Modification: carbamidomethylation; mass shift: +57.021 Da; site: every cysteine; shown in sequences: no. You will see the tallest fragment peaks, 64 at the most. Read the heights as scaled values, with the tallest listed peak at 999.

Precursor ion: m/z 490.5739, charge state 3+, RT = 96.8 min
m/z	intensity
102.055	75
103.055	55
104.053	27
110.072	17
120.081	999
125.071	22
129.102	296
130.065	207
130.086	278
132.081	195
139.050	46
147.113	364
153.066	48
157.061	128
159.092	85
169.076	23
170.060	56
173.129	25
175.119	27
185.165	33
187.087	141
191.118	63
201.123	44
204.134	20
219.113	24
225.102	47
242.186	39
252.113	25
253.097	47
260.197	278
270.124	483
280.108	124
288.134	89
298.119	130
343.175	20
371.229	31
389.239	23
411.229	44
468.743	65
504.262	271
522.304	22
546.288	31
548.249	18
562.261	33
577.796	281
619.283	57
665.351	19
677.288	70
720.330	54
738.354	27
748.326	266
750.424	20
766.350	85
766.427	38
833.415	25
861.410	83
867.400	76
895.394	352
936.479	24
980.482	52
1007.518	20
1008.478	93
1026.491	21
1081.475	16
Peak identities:
  147.113 y1
  260.197 y2
  389.239 y3
  665.351 y5
  411.229 y6++
  936.479 y7
  468.743 y7++
  1007.518 y8
  504.262 y8++
  577.796 y9++
  1081.475 b8
  129.102 y1-H2O
  130.086 y1-NH3
  242.186 y2-H2O
  371.229 y3-H2O
  298.119 b2-H2O
  102.055 a1
  288.134 a2
  191.118 internal FA-CO
  219.113 internal FA
  343.175 internal ADR
  548.249 internal DRFE
  562.261 internal RFEE
  120.081 Imm-F
  159.092 Imm-W
Candidate peptides: {"EWFADRFEELK": "99%"}
Mods: none; Molecular formula: C69H96N16O20; Calculated mass: 1468.6987 Da; Error: +0.8 ppm; Cleavages seen: 8 of 10; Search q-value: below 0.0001; Measured neutral mass: 1468.700 Da

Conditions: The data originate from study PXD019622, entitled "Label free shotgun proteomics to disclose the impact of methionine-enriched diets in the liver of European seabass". Material from Dicentrarchus labrax was analysed. The sample: material: liver; time: 85 days of feeding. The sample was digested using trypsin. Data were collected on Q Exactive.